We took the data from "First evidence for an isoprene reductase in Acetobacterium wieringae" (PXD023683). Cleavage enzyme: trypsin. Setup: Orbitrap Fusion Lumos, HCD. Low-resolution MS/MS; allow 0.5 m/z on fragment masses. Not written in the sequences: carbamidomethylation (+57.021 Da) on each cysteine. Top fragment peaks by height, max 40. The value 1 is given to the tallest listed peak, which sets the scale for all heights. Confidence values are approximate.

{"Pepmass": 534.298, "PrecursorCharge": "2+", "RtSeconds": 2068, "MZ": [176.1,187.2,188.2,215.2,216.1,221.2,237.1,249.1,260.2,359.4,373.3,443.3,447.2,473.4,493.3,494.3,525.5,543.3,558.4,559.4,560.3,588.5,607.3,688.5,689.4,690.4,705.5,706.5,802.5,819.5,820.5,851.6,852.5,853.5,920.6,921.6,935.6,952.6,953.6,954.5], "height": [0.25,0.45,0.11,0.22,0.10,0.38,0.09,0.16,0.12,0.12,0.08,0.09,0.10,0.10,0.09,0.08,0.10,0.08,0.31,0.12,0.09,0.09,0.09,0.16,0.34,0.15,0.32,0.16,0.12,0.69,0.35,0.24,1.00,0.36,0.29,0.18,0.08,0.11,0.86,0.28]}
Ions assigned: [(260.2, "y2 +IK"), (373.3, "y3 +I"), (558.4, "y5 +GQ"), (705.5, "y6 +F"), (819.5, "y7 +N"), (920.6, "y8 +T"), (249.1, "b2 +FT"), (802.5, "y7-NH3"), (493.3, "b4-NH3"), (221.2, "a2"), (525.5, "precursor-H2O(2+)"), (559.4, "y5 13C"), (706.5, "y6 13C"), (820.5, "y7 13C")]
Candidate peptides:
#1 FTNFGQIIK 99%
Chemical formula: C51H78N12O13; Theoretical neutral mass: 1066.5811 Da; Matched intensity: 36%; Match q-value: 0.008